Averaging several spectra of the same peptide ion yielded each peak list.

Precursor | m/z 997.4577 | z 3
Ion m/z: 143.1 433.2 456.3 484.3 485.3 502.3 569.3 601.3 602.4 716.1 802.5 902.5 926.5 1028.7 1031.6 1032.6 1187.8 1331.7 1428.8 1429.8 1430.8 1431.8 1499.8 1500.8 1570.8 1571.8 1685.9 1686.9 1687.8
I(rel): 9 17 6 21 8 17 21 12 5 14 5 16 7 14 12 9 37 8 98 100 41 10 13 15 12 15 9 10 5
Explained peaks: 1429.8: y13 iso1 | 1428.8: y13 | 1187.8: y10 | 569.3: y5 | 433.2: b4 | 502.3: b5-H2O | 902.5: y7 | 1500.8: y14 iso1 | 1499.8: y14 | 601.3: b6-H2O | 1031.6: y8 | 1570.8: y15 | 1686.9: y16 iso1 | 1685.9: y16 | 1032.6: y8 iso1 | 143.1: a2 | 1331.7: y12 | 926.5: y18-H2O(2+) | 602.4: b6-H2O iso1
Candidate: AVM[Oxidation]DSVSGSSPSALDAAPGSGVEFWHGAER [0.90]
PTMs: oxidation on M3
Monoisotopic mass: 2989.3512 Da
Bonds covered: 10 of 29
Residues whose order the peaks leave open: A1-D4, S5-L14, G19-S20, G21-V22, F24-W25, H26-R30

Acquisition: The analysed material came from Zea mays. Ions fragmented via HCD. MS2 resolution: low (0.5 m/z tolerance).